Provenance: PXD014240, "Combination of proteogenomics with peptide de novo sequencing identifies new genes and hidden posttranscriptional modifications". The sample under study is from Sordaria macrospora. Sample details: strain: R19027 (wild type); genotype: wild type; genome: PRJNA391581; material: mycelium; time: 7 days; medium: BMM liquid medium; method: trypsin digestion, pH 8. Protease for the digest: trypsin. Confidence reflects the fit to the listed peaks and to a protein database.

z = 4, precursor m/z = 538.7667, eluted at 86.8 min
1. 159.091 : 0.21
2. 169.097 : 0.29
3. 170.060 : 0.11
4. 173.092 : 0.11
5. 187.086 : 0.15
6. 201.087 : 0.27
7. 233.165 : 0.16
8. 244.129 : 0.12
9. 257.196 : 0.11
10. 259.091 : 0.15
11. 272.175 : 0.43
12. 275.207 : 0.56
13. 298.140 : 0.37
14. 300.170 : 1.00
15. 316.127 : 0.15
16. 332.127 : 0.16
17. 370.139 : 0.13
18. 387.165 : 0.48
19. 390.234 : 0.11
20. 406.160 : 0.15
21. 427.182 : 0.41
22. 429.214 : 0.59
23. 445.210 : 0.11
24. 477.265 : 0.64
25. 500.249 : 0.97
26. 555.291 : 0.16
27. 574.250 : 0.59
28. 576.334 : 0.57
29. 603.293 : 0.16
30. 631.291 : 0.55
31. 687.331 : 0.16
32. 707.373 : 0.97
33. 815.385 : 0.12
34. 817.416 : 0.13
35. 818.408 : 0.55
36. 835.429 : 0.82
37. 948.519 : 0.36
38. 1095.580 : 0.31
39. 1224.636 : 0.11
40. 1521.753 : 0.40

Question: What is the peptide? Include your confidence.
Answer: LWEAMPAEEFIQMVSDKK - firm

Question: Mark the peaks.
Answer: y2 275.207, y3 390.234, y4 477.265, y5 576.334, y6 707.373, y7 835.429, y8 948.519, y9 1095.580, y10 1224.636, y13 1521.753, b2 300.170, b3 429.214, b4 500.249, b5 631.291, y2-18 257.196, y7-18 817.416, y7-17 818.408, a2 272.175, a5 603.293, internal-PA 169.097, internal-EA-28 173.092, internal-EA 201.087, internal-DK 244.129, internal-EE 259.091, internal-PAE 298.140, internal-WE 316.127, internal-EAM 332.127, internal-WEA 387.165, internal-EEF 406.160, internal-PAEE 427.182, internal-PAEEF 574.250, internal-PAEEFI 687.331, immonium W 159.091